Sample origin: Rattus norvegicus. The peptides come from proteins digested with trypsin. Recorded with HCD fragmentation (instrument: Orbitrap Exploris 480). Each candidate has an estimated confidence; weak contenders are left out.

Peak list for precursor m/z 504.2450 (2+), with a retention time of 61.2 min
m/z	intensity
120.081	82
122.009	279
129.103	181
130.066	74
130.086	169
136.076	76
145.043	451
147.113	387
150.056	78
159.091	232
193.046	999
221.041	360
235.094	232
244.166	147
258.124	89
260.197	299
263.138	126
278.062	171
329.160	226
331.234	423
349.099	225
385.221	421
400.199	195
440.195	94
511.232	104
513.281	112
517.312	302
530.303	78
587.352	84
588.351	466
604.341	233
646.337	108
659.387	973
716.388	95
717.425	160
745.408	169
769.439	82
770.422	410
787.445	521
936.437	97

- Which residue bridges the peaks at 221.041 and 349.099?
  Observed 128.058, residue mass 128.059, matched to glutamine (Q).

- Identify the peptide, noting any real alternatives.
  AC[+45.9877]QAAWALK (99%)

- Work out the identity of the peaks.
  y1 +K at 147.11, y2 +L at 260.20, y3 +A at 331.23, y4 +W at 517.31, y5 +A at 588.35, y6 +A at 659.39, y7 +Q at 787.45, y8 +C[+45.9877] at 936.44, b2 +AC[+45.9877] at 221.04, b3 +Q at 349.10, y1-H2O at 129.10, y1-NH3 at 130.09, y7-NH3 at 770.42, a2 at 193.05, AW internal at 258.12, C[+45.9877]Q internal at 278.06, AAW internal at 329.16, AAWA internal at 400.20, immonium W at 159.09

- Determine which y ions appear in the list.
  y1, y2, y3, y4, y5, y6, y7 and y8.

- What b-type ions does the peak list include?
  b2 and b3.

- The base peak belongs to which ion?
  The ion a2 gives the peak at m/z 193.046; it corresponds to the first 2 residues (AC), charge 1+, minus CO.

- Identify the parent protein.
  Long-chain fatty acid transport protein 5 (Slc27a5, Q9ES38), residues 152 to 160.